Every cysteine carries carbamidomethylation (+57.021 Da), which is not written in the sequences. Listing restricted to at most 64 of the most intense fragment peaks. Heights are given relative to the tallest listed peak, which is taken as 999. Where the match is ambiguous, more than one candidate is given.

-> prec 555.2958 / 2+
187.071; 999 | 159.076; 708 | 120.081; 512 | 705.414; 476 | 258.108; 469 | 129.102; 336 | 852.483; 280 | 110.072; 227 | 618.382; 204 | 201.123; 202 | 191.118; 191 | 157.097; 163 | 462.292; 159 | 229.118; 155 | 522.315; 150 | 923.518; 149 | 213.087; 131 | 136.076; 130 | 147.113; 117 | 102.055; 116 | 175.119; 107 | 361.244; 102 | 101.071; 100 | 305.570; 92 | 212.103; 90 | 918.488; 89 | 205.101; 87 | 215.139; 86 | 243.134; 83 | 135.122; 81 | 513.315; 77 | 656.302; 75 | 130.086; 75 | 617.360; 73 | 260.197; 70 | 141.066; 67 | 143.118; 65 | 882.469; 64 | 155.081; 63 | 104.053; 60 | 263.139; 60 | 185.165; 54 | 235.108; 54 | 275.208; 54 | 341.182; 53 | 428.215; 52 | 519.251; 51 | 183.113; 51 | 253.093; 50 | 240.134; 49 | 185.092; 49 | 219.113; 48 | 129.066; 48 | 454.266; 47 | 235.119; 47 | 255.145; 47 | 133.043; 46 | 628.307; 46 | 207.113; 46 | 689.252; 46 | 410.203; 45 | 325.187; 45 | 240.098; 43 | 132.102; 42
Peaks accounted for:
y1	147.11
y2	260.20
y3	361.24
y4	462.29
y6	618.38
y7	705.41
y8	852.48
y9	923.52
b2	187.07
b3	258.11
y1-H2O	129.10
y1-NH3	130.09
b3-H2O	240.10
a2	159.08
GV internal	157.10
VT-H2O internal	183.11
AF-CO internal	191.12
VT internal	201.12
FS-CO internal	207.11
TL internal	215.14
AF internal	219.11
FS internal	235.11
F immonium	120.08
Shortlist:
- DAAFSGVTTLK (99%)
Monoisotopic mass: 1108.5764 Da
Precursor mass error: +0.5 ppm
Bond coverage: 8 of 10
Protein: Chondroadherin (Chad, O55226)

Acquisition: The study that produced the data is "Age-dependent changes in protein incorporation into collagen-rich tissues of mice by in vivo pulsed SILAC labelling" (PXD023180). This sample is of Mus musculus origin. Bone/cartilage: DTT/IAA, 4 M GuHCl, trypsin; plasma and cryomilled skin: urea/SDS extraction, methanol/chloroform precipitation, trypsin; C18 SPE. Nano-LC (50 cm EASY-Spray, 60 min gradient) on Orbitrap Fusion Lumos or Q Exactive HF. Sample details: treatment: pulsed SILAC heavy lysine diet. Proteolysis: trypsin. The peptide ions were fragmented by HCD.